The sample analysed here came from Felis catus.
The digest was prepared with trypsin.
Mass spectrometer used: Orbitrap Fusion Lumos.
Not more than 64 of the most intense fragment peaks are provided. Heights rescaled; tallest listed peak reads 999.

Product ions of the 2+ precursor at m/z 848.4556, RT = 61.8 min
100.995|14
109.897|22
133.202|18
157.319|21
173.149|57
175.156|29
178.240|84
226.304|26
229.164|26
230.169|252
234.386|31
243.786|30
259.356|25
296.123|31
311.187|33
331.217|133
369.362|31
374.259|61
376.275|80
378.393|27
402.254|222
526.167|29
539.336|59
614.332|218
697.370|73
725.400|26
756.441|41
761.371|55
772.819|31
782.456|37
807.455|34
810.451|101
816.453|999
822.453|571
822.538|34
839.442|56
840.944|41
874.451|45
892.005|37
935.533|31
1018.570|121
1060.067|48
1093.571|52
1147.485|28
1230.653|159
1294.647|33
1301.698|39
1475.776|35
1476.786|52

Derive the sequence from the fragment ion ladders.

Precursor: m/z 848.4556; charge: 2+; neutral mass: 1694.897 Da.

Stepping through the y ions from the C-terminus, beginning from water plus a proton (19.018):
y1 376.275: +357.257 = K(+229.16)
y2 539.336: +163.061 = Y
y 725.400: +186.064 = a gap, perhaps W, or A + D, or E + G
y 822.453: +97.053 = P
y 935.533: +113.080 = L/I
y 1294.647: +359.114 = a gap, not read here
Intact peptide (MH+) less the final y ion: 401.26 = a gap, perhaps A + T, after taking off the terminal +229.16

b ions in order from the N-terminus, measured from a proton (1.007):
b1 331.217: +330.210 = T with the terminal +229.16
b2 402.254: +71.037 = A
b4 614.332: +212.078 = a gap, perhaps D + P
b5 761.371: +147.039 = M(+15.99)
b6 874.451: +113.080 = L/I

What the steps support is (+229.16)-TA<212.078>M(+15.99)LP<186.064>YK(+229.16); they leave the rest open. Leu and Ile weigh the same, so both are written L.

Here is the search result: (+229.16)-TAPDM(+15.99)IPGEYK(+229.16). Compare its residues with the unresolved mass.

PD weighs 212.080, for the gap of 212.078.
GE weighs 186.064, for the gap of 186.064.
Whole peptide: calculated 1694.896 Da, measured 1694.897.

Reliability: 99%
Explained peaks: 376.28 = y1+ +K(+229.16), 539.34 = y2+ +Y, 725.40 = y4+ +GE, 822.45 = y5+ +P, 935.53 = y6+ +I, 1294.65 = y9+ +PDM(+15.99), 331.22 = b1+ +(+229.16)-T, 402.25 = b2+ +A, 614.33 = b4+ +PD, 761.37 = b5+ +M(+15.99), 874.45 = b6+ +I, 1018.57 = y7-CH4SO+, 1230.65 = y9-CH4SO+, 697.37 = b5-CH4SO+, 810.45 = b6-CH4SO+, 1093.57 = b9-CH4SO+, 374.26 = a2+, 816.45 = precursor-CH4SO++, 839.44 = precursor-H2O++, 230.17 = intact tag